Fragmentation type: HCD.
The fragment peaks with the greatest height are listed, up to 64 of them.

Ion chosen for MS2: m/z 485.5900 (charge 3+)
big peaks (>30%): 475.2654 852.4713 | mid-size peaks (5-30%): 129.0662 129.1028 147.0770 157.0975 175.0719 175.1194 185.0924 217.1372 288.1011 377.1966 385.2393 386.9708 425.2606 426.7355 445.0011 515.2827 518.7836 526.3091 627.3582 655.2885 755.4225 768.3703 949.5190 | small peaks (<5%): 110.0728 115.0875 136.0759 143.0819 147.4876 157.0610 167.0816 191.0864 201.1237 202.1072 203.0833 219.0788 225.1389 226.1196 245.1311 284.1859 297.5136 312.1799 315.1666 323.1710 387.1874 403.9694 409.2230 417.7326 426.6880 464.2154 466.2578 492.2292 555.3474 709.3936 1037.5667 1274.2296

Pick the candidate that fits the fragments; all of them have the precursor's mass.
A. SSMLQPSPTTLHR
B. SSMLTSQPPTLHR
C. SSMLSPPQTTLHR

C, namely SSMLSPPQTTLHR. b and y ions matched in the spectrum: 7 for A, 6 for B and 12 for C.

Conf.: very likely
What each peak is: [(475.2654, "y8²⁺"), (852.4713, "y7"), (426.7355, "y7²⁺"), (627.3582, "y5"), (217.1372, "internal ML-CO"), (157.0975, "internal SP-CO"), (949.5190, "y8"), (288.1011, "b3-H2O"), (175.1194, "y1"), (185.0924, "internal SP"), (147.0770, "a2"), (518.7836, "y9²⁺"), (755.4225, "y6"), (526.3091, "y4"), (175.0719, "b2"), (425.2606, "y3"), (417.7326, "y7-H2O²⁺"), (466.2578, "y8-H2O²⁺"), (312.1799, "y2"), (323.1710, "internal PPQ"), (245.1311, "internal ML"), (157.0610, "b2-H2O"), (226.1196, "internal PQ"), (167.0816, "internal SP-H2O"), (191.0864, "internal SM-CO"), (219.0788, "internal SM"), (201.1237, "internal LS"), (110.0728, "immonium H")]